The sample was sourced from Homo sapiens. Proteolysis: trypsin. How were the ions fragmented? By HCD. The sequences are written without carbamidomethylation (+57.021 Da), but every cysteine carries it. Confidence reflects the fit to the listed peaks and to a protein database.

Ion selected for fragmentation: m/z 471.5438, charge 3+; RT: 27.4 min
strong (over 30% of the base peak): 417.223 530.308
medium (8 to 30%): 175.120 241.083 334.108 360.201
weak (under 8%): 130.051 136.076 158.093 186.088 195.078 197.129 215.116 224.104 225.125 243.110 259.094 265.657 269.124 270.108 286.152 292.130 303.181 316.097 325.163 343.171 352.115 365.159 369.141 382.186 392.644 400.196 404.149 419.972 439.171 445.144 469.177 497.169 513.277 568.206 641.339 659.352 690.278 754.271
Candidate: DAM(+15.99)YQEELGGQR (firm)
Mass error: +4.1 ppm; Explained intensity: 90%; Cleavages seen: 8 of 11; Source protein: RUN and FYVE domain-containing protein 4 (RUFY4, Q6ZNE9); Location: 475-486; Species: Homo sapiens
Peak assignments: {"136.08": "Imm-Y", "158.09": "y1-NH3+", "175.12": "y1+", "186.09": "int GQ", "241.08": "int EE-H2O", "243.11": "int GGQ", "259.09": "int EE", "265.66": "y5++", "270.11": "b3-CH4SO+", "286.15": "y2-NH3+", "292.13": "int YQ", "303.18": "y2+", "316.10": "b3-H2O+", "334.11": "b3+", "343.17": "y3-NH3+", "360.20": "y3+", "400.20": "y4-NH3+", "417.22": "y4+", "469.18": "a4+", "497.17": "b4+", "513.28": "y5-NH3+", "530.31": "y5+", "568.21": "int M(+15.99)YQE", "641.34": "y6-H2O+", "659.35": "y6+", "690.28": "b6-CH4SO+", "754.27": "b6+"}